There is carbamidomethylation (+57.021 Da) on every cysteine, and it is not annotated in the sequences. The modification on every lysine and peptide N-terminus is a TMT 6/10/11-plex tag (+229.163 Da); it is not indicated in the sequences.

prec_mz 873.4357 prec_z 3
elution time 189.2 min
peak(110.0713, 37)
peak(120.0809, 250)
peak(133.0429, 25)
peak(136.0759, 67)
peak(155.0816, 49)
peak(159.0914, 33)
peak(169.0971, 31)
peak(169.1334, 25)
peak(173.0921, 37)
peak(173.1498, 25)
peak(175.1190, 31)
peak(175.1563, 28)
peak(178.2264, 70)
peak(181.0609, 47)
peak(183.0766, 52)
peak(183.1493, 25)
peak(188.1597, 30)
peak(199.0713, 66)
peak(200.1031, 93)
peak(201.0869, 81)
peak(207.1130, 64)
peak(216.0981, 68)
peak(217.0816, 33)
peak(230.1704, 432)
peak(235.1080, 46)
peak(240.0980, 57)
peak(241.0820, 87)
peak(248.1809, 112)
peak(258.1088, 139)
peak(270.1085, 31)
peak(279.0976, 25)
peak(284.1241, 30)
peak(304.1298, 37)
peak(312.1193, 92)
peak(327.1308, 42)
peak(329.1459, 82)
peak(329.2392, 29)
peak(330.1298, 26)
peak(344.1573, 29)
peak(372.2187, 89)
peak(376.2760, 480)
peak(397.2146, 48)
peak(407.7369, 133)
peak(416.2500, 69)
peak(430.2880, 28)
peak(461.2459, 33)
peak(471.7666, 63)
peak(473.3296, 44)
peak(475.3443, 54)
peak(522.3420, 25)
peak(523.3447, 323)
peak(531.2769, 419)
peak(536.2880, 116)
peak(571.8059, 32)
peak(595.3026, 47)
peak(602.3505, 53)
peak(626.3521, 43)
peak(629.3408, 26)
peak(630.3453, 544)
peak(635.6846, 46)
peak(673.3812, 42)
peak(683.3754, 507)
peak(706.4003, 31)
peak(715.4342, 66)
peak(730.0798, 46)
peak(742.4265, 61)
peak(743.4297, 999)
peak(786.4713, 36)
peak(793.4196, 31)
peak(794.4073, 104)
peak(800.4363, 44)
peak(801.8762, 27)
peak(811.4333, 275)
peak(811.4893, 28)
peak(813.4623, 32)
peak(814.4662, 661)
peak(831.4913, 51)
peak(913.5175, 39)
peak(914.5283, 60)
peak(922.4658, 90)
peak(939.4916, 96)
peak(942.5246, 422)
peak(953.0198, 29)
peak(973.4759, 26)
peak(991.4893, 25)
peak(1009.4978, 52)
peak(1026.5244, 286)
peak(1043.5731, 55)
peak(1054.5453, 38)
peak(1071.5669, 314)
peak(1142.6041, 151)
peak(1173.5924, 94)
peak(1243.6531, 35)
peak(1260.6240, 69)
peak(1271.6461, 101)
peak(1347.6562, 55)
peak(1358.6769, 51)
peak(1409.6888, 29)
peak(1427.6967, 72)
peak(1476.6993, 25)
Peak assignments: 376.2760 y(1), 523.3447 y(2), 683.3754 y(3), 811.4333 y(4), 939.4916 y(5), 1026.5244 y(6), 1173.5924 y(7), 1260.6240 y(8), 1347.6562 y(9), 1476.6993 y(10), 416.2500 b(1), 531.2769 b(2), 630.3453 b(3), 743.4297 b(4), 814.4662 b(5), 942.5246 b(6), 1071.5669 b(7), 1142.6041 b(8), 1271.6461 b(9), 1358.6769 b(10), 793.4196 y(4)-H2O, 794.4073 y(4)-NH3, 922.4658 y(5)-NH3, 1009.4978 y(6)-NH3, 1054.5453 b(7)-NH3, 1427.6967 b(11)-H2O, 602.3505 a(3), 715.4342 a(4), 786.4713 a(5), 914.5283 a(6), 1043.5731 a(7), 1243.6531 a(9), 173.0921 EA-CO internal, 183.0766 EA-H2O internal, 199.0713 ES-H2O internal, 200.1031 AQ internal, 201.0869 EA internal, 207.1130 SF-CO internal, 216.0981 SQ internal, 217.0816 ES internal, 235.1080 SF internal, 240.0980 QE-H2O internal, 258.1088 QE internal, 312.1193 EAE-H2O internal, 329.1459 AQE internal, 330.1298 EAE internal, 344.1573 SQQ internal, 120.0809 Imm-F, 133.0429 Imm-C(cam), 159.0914 Imm-W, 230.1704 cleaved tag
Sequence: WDVLAQEAESSFSQQCFK
Conf.: very strong
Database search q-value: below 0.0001
Protein: 2'-5'-oligoadenylate synthase 3 (Oas3, Q8VI93)
Location: 311-328
Neutral mass: 2617.285 Da

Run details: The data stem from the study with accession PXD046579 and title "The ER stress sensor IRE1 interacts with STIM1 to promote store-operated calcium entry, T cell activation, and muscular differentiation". The analysed material came from Mus musculus. Phosphoproteomic comparison of IRE1 knockout mouse embryonic fibroblasts with knockout cells re-expressing HA-tagged IRE1, grown in 25 mM glucose medium. Biological replicates of both genotypes were TMT-labelled, pooled and analysed in a single multiplexed run after phosphopeptide enrichment. The sample: strain: mouse embryonic fibroblasts; material: cells; medium: 25 mM glucose medium; extract: Fe-NTA phosphopeptide enrichment; mixed genotypes: IRE1 knockout and IRE1 knockout with IRE1-HA re-expression. Proteins were cut into peptides with trypsin. Fragmentation was carried out by HCD, with Orbitrap Fusion Lumos as the instrument.